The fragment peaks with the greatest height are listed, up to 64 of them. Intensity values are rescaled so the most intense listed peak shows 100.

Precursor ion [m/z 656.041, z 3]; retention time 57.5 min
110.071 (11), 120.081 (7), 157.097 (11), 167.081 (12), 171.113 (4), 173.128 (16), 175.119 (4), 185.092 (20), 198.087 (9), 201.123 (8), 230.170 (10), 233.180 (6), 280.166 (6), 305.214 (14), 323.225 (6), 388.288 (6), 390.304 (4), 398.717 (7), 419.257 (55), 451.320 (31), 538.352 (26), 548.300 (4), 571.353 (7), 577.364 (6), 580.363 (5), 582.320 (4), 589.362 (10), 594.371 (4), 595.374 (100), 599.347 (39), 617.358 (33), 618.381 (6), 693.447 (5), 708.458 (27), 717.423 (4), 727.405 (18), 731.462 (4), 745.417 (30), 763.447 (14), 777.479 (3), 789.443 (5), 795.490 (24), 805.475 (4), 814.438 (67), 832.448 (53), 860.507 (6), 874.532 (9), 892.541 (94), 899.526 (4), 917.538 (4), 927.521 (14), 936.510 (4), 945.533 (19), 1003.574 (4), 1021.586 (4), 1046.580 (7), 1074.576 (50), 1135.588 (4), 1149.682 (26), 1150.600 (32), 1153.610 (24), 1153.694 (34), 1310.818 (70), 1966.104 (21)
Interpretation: (tmtpro)-NPTQSLEPSIGSK(tmtpro)
Estimated confidence: 99%
Also possible: none close
PTMs: a TMTpro tag on the N-terminus and a TMTpro tag on K13
Elemental formula: C73[13C]14H146N18[15N]4O28
Theoretical neutral mass: 1965.1028 Da
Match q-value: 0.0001
Peak labels:
110.071 11 unknown
120.081 7 unknown
157.097 11 int. PS-CO
167.081 12 int. PS-H2O
171.113 4 int. IG
173.128 16 int. SL-CO
175.119 4 unknown
185.092 20 int. PS
198.087 9 unknown
201.123 8 int. SL
230.170 10 unknown
233.180 6 unknown
280.166 6 unknown
305.214 14 tag ion
323.225 6 unknown
388.288 6 unknown
390.304 4 unknown
398.717 7 unknown
419.257 55 b1
451.320 31 y1
538.352 26 y2
548.300 4 unknown
571.353 7 unknown
577.364 6 y3-H2O
580.363 5 unknown
582.320 4 unknown
589.362 10 a3
594.371 4 unknown
595.374 100 y3
599.347 39 b3-H2O
617.358 33 b3
618.381 6 unknown
693.447 5 unknown
708.458 27 y4
717.423 4 a4
727.405 18 b4-H2O
731.462 4 unknown
745.417 30 b4
763.447 14 unknown
777.479 3 y5-H2O
789.443 5 unknown
795.490 24 y5
805.475 4 unknown
814.438 67 b5-H2O
832.448 53 b5
860.507 6 unknown
874.532 9 y6-H2O
892.541 94 y6
899.526 4 unknown
917.538 4 a6
927.521 14 b6-H2O
936.510 4 unknown
945.533 19 b6
1003.574 4 y7-H2O
1021.586 4 y7
1046.580 7 a7
1074.576 50 b7
1135.588 4 unknown
1149.682 26 unknown
1150.600 32 unknown
1153.610 24 b8-H2O
1153.694 34 unknown
1310.818 70 unknown
1966.104 21 precursor

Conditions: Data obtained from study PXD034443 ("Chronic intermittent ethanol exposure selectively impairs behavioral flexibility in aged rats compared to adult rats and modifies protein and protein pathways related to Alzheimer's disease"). This one is from Rattus norvegicus. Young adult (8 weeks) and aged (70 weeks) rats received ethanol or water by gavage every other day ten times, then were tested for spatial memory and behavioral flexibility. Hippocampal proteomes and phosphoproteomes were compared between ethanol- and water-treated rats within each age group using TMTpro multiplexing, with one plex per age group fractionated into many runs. Sample conditions: material: hippocampus; time: aged (70 weeks old at start); tmt mix: ethanol gavage and water gavage rats; fraction: 3. Digested with trypsin. The peptides were measured on Q Exactive HF.